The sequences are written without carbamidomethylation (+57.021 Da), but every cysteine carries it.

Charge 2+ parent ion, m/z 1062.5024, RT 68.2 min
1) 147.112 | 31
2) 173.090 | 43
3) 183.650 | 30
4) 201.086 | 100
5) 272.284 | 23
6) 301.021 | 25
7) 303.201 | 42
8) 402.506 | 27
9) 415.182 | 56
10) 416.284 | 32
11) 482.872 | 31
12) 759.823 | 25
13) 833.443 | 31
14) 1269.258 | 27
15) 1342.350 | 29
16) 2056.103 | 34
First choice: AEVDYGFAEAHTTMGQIGVK
Estimated probability: 0.90
Mods: none
Formula: C93H142N24O31S
Monoisotopic mass: 2122.9994 Da
Explained intensity: 57%
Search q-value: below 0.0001
From protein: Small ribosomal subunit protein uS3 (rpsC, A0A0K2G9M2)
Protein positions: 179-198
Species: Nitrospira moscoviensis
Order not shown by the fragments: A1-E2, V3-D4, Y5-T12, T13-Q16, G18-V19
Identified fragments: 201.086 b2, 415.182 b4, 173.090 a2, 303.201 y3, 416.284 y4, 147.112 y1, 833.443 y8

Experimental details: Sample organism: Nitrospira moscoviensis. The sample: run type: fraction series; strain: M-1; genome: NZ_CP011801.1; material: cells; medium: NOB mineral salts medium with nitrite; setting: membrane bioreactor, steady state; extract: soluble protein fraction, high pH reversed-phase fractionated; fraction: high pH fraction 8. Protease for the digest: trypsin. The data come from Q Exactive.